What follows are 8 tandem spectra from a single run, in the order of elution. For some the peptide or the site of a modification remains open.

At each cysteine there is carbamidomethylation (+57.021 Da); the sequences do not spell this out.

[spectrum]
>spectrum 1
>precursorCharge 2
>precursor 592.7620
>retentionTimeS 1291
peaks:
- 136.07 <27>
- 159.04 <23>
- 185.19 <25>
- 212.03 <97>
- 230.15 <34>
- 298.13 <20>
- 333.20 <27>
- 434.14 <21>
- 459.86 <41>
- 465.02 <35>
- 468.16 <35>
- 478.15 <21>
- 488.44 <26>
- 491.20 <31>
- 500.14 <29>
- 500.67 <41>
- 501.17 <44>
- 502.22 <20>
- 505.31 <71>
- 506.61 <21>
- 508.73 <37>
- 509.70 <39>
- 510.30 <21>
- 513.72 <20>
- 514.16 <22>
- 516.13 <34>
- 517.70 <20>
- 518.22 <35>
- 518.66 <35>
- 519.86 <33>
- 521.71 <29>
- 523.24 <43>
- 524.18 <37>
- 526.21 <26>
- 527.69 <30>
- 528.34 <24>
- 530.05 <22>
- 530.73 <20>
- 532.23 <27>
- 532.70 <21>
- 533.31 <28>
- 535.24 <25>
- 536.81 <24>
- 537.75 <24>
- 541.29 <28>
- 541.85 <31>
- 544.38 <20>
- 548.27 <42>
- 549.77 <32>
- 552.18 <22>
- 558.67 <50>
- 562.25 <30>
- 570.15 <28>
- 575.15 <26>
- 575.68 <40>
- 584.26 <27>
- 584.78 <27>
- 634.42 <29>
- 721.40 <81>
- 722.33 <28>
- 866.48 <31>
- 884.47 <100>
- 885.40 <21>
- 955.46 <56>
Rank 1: ASAAYSEGDASR 98%
Fragment annotation:
  884.47 y8
  721.40 y7
  505.31 y5
  955.46 y9
  230.15 b3
  634.42 y6
  533.31 b6-H2O
  722.33 y7+i
  136.07 imm(Y)
  333.20 y3
  159.04 b2
  885.40 y8+i
  513.72 y10^2

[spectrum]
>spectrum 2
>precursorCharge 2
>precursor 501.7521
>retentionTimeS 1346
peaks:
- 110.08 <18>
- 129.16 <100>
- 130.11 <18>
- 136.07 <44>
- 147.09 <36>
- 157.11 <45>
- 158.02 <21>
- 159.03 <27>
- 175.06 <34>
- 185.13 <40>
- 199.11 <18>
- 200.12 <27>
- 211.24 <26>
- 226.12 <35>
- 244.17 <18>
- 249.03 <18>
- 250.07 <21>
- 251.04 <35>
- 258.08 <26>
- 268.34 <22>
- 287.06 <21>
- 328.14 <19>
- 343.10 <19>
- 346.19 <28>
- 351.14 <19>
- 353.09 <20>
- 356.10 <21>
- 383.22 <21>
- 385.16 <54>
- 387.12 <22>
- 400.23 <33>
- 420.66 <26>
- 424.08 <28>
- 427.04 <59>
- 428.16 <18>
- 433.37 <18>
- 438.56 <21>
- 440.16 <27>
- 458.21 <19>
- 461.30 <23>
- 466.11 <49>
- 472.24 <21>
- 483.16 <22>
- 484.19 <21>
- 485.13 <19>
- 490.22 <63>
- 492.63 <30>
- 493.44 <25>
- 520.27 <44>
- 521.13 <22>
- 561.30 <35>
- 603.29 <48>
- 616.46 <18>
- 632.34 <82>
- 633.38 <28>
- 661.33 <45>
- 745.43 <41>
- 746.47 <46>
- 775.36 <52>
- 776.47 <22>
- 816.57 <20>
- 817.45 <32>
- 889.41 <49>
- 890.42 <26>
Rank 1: no reliable match

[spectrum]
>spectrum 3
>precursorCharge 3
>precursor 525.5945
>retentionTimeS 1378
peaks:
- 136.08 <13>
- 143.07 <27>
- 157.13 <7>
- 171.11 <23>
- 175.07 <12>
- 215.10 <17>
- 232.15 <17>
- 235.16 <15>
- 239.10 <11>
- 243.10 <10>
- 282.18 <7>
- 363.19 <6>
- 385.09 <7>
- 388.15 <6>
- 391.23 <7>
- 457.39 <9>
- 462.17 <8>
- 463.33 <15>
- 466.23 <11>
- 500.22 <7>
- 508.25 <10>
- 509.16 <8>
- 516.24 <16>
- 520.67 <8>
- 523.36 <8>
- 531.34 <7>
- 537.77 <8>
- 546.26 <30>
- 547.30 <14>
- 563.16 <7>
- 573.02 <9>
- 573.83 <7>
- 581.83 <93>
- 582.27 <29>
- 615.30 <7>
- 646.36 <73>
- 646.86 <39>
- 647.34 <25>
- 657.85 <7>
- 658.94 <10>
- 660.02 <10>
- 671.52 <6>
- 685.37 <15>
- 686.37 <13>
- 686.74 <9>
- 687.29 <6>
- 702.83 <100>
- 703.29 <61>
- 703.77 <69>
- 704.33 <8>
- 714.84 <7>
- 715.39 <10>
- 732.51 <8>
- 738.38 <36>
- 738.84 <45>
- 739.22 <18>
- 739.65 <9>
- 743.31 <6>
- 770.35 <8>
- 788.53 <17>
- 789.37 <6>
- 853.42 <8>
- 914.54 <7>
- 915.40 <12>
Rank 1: VALEACTQARNEGR 99%
Fragment annotation:
  702.83 y12^2
  581.83 y10^2
  646.36 y11^2
  738.84 y13^2
  546.26 y9^2
  143.07 a2
  171.11 b2
  232.15 y2
  215.10 y2-NH3
  685.37 y6-NH3
  175.07 y1
  466.23 y8^2 or b5-H2O
  457.39 y8-H2O^2 or y4-H2O
  157.13 y1-H2O

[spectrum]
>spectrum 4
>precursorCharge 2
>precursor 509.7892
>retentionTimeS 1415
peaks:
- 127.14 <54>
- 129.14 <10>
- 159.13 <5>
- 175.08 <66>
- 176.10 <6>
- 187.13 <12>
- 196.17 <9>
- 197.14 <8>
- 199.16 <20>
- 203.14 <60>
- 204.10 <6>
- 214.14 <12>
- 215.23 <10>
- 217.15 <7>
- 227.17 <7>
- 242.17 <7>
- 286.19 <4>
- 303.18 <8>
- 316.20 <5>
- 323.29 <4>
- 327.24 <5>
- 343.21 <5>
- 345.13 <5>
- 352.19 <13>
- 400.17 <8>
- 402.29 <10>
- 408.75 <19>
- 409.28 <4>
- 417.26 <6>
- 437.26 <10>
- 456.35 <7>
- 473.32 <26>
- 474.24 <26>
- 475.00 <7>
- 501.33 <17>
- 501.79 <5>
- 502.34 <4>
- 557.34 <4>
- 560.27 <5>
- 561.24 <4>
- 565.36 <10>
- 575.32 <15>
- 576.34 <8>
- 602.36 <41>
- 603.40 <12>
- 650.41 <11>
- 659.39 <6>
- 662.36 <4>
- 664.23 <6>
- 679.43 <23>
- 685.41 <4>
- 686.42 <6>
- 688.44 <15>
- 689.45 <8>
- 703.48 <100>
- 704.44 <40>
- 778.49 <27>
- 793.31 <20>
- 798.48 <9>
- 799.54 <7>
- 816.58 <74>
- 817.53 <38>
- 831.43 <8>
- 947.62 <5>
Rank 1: AMLTEAVRK 99%
Fragment annotation:
  703.48 y6
  816.58 y7
  175.08 a2
  203.14 b2
  602.36 y5
  704.44 y6+i
  817.53 y7+i
  474.24 y8^2
  473.32 y4
  408.75 y7^2
  688.44 a7
  352.19 y6^2
  603.40 y5+i
  129.14 y1-H2O
  402.29 y3
  798.48 y7-H2O
  303.18 y2
  456.35 y4-NH3
  686.42 y6-NH3
  417.26 b4
  316.20 b3
  947.62 y8
  286.19 y2-NH3
  685.41 y6-H2O

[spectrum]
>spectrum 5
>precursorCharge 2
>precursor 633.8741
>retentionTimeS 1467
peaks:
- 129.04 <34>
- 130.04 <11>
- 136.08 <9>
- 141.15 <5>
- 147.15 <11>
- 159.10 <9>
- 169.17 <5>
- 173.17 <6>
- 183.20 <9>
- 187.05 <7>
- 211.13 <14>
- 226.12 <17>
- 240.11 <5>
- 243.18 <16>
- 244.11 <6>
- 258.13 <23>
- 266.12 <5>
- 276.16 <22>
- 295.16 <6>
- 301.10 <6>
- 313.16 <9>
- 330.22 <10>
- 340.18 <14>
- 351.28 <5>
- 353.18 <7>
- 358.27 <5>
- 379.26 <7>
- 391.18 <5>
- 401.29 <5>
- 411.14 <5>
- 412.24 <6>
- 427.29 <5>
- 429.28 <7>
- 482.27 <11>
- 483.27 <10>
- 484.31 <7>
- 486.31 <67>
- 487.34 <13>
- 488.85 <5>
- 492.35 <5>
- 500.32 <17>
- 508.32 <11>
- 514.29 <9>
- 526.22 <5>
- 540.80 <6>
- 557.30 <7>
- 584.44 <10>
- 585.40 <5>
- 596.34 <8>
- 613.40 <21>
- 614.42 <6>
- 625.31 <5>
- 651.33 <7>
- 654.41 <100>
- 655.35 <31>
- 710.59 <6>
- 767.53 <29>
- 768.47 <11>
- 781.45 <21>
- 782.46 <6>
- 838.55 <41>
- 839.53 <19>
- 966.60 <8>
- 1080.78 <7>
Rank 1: GGKGGAKPGGAKPGK 85%
Fragment annotation:
  838.55 b11
  129.04 y1-H2O
  767.53 b10
  839.53 y9
  226.12 b3-NH3
  500.32 y5
  243.18 b3
  340.18 b5-NH3
  147.15 y1
  482.27 y5-H2O
  768.47 b10+i
  596.34 y7-H2O
  966.60 b12
  557.30 y6
  429.28 y4
  187.05 y2-NH3
  301.10 y3
  412.24 y4-NH3
  411.14 b6-NH3

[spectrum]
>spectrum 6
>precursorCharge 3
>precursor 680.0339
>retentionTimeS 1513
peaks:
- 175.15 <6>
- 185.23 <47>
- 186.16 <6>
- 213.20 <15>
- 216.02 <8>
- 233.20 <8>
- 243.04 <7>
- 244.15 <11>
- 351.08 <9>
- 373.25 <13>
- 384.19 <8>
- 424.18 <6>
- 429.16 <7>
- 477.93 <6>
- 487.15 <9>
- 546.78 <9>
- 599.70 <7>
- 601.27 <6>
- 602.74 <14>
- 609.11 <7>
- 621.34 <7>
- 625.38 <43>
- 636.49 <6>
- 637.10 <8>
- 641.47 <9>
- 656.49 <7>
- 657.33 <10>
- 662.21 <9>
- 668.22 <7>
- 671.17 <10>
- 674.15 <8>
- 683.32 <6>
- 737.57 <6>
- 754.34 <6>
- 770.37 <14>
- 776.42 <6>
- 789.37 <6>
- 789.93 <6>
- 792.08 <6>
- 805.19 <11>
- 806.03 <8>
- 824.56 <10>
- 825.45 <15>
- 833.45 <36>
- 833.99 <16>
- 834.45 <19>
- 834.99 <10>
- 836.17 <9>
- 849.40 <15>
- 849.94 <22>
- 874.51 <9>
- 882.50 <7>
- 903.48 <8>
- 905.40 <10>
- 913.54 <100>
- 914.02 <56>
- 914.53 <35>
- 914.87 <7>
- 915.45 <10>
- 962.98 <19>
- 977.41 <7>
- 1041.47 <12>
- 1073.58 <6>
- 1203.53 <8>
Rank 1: LVCGSQIRIGEAEPPRQK 99%
Fragment annotation:
  913.54 y16^2
  185.23 a2
  625.38 y5
  833.45 y15^2
  962.98 y17^2
  213.20 b2
  825.45 y7
  373.25 b3
  805.19 y14^2
  824.56 y15-H2O^2
  674.15 prec-H2O^3
  882.50 b16^2
  477.93 y8^2
  754.34 y6

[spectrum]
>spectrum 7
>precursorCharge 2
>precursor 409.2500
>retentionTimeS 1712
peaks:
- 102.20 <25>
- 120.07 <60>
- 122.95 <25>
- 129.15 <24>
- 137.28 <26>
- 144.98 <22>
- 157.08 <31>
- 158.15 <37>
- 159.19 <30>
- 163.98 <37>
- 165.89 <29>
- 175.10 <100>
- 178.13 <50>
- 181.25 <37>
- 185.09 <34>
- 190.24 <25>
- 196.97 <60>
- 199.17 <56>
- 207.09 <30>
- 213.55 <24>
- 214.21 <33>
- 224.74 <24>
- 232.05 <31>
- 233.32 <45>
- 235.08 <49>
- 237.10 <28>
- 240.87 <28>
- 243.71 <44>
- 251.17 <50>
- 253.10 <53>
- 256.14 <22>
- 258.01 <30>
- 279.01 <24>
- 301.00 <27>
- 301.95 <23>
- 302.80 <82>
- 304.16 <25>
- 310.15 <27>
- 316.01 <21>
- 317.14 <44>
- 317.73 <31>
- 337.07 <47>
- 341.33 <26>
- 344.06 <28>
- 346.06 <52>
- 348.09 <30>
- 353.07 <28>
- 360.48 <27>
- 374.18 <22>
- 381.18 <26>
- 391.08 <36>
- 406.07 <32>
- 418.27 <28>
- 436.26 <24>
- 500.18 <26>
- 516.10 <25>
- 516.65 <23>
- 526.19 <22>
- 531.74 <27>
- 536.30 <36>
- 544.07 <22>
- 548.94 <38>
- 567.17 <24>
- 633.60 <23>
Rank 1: not identified

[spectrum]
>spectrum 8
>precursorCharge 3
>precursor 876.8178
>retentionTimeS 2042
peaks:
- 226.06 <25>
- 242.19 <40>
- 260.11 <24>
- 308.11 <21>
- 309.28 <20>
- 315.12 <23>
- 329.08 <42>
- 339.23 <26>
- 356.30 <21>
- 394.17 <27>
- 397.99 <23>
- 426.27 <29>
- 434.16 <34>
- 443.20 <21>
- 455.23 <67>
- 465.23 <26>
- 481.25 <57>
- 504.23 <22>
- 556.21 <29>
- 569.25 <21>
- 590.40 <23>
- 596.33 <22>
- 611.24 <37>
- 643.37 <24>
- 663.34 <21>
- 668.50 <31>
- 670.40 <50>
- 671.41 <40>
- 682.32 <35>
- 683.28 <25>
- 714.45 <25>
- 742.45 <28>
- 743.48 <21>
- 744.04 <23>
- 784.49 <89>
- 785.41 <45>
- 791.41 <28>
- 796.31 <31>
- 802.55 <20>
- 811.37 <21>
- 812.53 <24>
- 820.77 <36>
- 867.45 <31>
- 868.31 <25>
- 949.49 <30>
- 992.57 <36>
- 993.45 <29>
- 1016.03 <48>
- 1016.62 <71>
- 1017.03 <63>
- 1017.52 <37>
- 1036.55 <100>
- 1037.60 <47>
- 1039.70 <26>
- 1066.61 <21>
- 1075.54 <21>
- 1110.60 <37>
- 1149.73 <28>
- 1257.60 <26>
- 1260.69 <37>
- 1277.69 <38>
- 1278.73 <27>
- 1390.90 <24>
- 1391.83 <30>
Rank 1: NKLSNLNPTQQLQLSNSLLEFVK 99%
Fragment annotation:
  1036.55 y9
  784.49 b7
  670.40 b6
  1037.60 y9+i
  785.41 b7+i
  1277.69 y11
  1110.60 b10
  949.49 y8
  426.27 b4-NH3
  1149.73 y10
  1278.73 y11+i
  339.23 b3-NH3
  1257.60 y22^2
  226.06 b2-NH3
  1390.90 y12
  504.23 y4-H2O
  356.30 b3
  443.20 b4

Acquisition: Sample from Chlamydomonas reinhardtii. Cryo-ground cells, digitonin solubilization, anti-FLAG magnetic bead pull-down with 3xFLAG peptide elution, short SDS-PAGE, in-gel trypsin digestion; nanoLC C18 30-min gradient, Orbitrap Fusion Lumos DDA positive mode, HCD ion-trap MS2. Recorded for this sample: material: cells; genotype: expressing Venus-3xFLAG-tagged chloroplast protein; treatment: anti-FLAG affinity purification; medium: TP medium, air bubbling, 150 umol photons m-2 s-1 light; extract: FLAG pull-down eluate, in-gel tryptic digest. The proteins underwent trypsin digestion. Acquisition was done on Orbitrap Fusion Lumos. Expect fragment mass errors of up to 0.5 m/z.